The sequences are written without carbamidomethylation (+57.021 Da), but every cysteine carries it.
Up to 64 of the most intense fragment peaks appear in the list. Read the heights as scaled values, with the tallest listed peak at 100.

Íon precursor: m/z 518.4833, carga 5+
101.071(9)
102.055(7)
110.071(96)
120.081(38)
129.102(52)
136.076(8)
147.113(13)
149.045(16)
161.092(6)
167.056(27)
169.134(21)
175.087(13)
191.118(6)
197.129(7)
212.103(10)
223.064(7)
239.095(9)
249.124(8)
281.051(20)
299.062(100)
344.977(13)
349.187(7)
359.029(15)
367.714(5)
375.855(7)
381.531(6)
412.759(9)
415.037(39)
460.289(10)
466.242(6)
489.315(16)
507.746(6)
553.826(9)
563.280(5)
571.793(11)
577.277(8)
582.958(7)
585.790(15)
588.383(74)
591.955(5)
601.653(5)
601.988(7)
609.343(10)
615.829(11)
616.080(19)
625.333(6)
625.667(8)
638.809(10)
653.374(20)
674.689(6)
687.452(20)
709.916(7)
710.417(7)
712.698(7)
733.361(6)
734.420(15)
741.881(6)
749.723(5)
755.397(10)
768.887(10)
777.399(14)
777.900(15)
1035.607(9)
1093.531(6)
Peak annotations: 147.113 y1+ +K, 489.315 y4+ +VSR, 588.383 y5+ +V, 687.452 y6+ +V, 412.759 y7++ +H, 1035.607 y9+ +PN, 553.826 y10++ +A, 653.374 y12++ +AQ, 709.916 y13++ +L, 601.653 y16+++ +SCH, 625.333 y17+++ +A, 712.698 y19+++ +DF, 755.397 y20+++ +K, 585.790 b10++, 741.881 b13++ +LAQ, 777.399 b14++ +A, 129.102 y1-H2O+, 609.343 y11-NH3++, 577.277 b10-NH3++, 733.361 b13-NH3++, 768.887 b14-NH3++, 169.134 int. PV-CO, 197.129 int. PV, 212.103 int. PN, 101.071 imm Q, 110.071 imm H, 120.081 imm F, 601.988 y16+++ isotope, 625.667 y17+++ isotope, 710.417 y13++ isotope, 777.900 b14++ isotope
First choice: KPVKDFASCHLAQAPNHVVVSRK
Certainty: 99%
Modified residues: only the fixed ones; Calculated monoisotopic mass: 2587.3805 Da; Precursor error: -0.2 ppm; Explained intensity: 55%; Bond coverage: 13 of 22; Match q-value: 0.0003

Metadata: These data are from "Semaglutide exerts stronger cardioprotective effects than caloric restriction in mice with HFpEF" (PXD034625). This one is from Mus musculus. Sample conditions: material: blood plasma. Digest: trypsin. Peptide fragmentation: HCD.